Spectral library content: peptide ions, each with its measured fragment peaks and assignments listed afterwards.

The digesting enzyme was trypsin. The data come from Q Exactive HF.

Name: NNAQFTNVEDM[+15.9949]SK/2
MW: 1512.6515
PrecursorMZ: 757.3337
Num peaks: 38
126.055 253
129.103 437 y1-H2O
136.076 131
138.055 258
147.211 107
154.923 141
156.076 140
166.052 126
184.072 325
186.090 113
195.039 170
211.083 131 b2-H2O
212.067 563 b2-NH3
218.368 160
229.093 999 b2
234.145 194 y2
248.869 127
266.077 144
277.652 118
283.104 335 b3-NH3
300.129 680 b3
302.841 132
307.957 123
381.181 173 y3
411.159 111 b4-NH3
425.946 117
431.194 233
432.205 141
464.245 158
496.206 264 y4
528.254 580
561.252 181 y5-CH4SO
625.250 233 y5
724.320 117 y6
875.405 320 y8-CH4SO
939.411 206 y8
1022.480 260 y9-CH4SO
1078.030 126
Confidence: 99%

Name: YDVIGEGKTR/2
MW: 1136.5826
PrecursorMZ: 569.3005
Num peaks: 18
120.081 258
129.102 806
136.076 853 imm(Y)
136.367 165
156.077 482
175.120 418 y1
218.371 453
251.103 321 a2
279.098 999 b2
284.429 165
345.456 177
461.284 321 y4
486.537 204
647.349 999 y6
648.344 211
748.328 192
760.431 723 y7
859.489 235 y8
Confidence: 99%